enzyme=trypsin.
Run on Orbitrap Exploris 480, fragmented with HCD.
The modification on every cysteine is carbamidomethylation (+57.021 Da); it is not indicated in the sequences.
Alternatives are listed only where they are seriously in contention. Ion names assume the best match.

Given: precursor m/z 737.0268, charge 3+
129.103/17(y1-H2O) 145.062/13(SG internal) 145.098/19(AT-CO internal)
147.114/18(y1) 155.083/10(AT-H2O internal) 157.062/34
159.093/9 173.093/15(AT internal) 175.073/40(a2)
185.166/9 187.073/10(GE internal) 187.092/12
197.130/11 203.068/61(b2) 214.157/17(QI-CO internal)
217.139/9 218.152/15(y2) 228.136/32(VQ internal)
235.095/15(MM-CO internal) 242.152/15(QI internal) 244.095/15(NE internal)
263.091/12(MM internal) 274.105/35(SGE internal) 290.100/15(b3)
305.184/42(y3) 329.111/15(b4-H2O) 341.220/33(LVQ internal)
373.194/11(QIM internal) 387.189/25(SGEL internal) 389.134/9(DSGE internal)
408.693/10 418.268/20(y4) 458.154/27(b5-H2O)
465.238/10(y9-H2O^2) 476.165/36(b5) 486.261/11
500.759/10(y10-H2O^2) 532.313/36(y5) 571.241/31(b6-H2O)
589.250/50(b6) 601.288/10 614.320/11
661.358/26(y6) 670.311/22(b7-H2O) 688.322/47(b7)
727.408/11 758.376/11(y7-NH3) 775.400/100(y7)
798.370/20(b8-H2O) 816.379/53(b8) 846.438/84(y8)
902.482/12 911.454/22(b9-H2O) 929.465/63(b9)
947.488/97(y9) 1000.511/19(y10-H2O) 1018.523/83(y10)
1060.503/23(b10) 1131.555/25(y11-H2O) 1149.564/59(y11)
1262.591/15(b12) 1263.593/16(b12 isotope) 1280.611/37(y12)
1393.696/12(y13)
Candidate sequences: {"SDSGELVQIMMATANENLSAK": "90%"}
Mods: none | Calculated monoisotopic mass: 2208.0402 Da | Bond coverage: 18 of 20 | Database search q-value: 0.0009